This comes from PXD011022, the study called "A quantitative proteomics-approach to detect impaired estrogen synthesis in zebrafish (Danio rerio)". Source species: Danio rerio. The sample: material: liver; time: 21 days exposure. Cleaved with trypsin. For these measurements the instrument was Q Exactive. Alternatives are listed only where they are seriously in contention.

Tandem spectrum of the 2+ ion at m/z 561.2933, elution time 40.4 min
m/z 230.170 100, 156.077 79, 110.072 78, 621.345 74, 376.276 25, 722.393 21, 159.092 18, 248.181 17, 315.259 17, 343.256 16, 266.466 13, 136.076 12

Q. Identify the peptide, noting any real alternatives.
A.
- (+229.16)-IYDTMLH [very strong]

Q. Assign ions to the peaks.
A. immonium H at 110.072, immonium Y at 136.076, y1 at 156.077, whole tag at 230.170, a1 at 315.259, b1 at 343.256, b3 at 621.345, b4 at 722.393

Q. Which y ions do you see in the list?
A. y1.